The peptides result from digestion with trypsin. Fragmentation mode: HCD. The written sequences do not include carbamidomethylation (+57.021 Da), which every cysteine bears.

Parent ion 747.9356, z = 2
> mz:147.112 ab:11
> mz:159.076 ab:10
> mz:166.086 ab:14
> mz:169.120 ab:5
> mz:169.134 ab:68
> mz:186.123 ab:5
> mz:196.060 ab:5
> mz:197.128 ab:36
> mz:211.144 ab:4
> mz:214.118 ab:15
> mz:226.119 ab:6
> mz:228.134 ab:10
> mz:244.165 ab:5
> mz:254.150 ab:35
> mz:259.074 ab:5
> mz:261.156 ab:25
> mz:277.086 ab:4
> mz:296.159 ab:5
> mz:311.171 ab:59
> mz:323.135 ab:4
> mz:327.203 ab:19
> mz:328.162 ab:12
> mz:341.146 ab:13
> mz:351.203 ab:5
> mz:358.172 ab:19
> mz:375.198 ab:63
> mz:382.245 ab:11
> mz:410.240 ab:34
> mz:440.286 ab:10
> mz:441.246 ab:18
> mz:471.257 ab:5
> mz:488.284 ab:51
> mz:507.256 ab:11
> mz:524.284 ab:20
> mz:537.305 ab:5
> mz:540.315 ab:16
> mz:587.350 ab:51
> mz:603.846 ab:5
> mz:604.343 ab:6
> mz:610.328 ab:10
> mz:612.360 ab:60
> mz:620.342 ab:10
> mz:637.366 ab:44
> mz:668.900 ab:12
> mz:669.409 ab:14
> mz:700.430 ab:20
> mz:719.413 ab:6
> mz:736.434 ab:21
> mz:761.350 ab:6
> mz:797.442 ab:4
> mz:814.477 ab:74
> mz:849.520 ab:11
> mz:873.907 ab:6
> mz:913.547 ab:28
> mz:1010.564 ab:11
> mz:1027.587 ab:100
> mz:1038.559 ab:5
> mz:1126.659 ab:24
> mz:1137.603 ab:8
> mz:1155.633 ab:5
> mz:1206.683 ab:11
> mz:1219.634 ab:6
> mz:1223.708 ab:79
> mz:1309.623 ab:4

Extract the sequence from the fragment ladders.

The precursor appears at m/z 747.9356 with charge 2+; its neutral mass is 1493.857 Da.

y series, read from the C-terminus, beginning at water plus a proton (19.018):
y1 147.112: +128.094 = K
y2 261.156: +114.044 = N
y3 375.198: +114.042 = N
y4 488.284: +113.086 = L/I
y5 587.350: +99.066 = V
y6 700.430: +113.080 = L/I
y7 814.477: +114.047 = N
y8 913.547: +99.070 = V
y9 1027.587: +114.040 = N
y10 1126.659: +99.072 = V
y11 1223.708: +97.049 = P
From the last y ion to the intact peptide (MH+): 271.16 = an unassigned stretch

From these steps alone: [gap 271.16]PVNVNLVLNNK. I and L are not distinguished.

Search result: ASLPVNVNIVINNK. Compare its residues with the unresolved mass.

271.16 Da is ASL, whose residues add up to 271.153.
Its calculated mass is 1493.857 Da, and the precursor gives 1493.857.

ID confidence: 0.99
Identified fragments:
147.11	y1
159.08	b2
169.13	internal PV-CO
186.12	internal VN-CO
197.13	internal PV
211.14	internal LP
214.12	internal VN
228.13	internal NI
244.17	a3
254.15	b3-H2O
261.16	y2
311.17	internal PVN
327.20	internal VNI
328.16	internal NVN
351.20	b4-H2O
358.17	y3-NH3
375.20	y3
410.24	internal PVNV
440.29	internal NIVI
441.25	internal NVNI
471.26	y4-NH3
488.28	y4
524.28	internal PVNVN
587.35	y5
603.85	y11-NH3++
604.34	y11-NH3++ isotope
612.36	y11++
637.37	internal PVNVNI
668.90	y12++
700.43	y6
814.48	y7
913.55	y8
1010.56	y9-NH3
1027.59	y9
1126.66	y10
1206.68	y11-NH3
1223.71	y11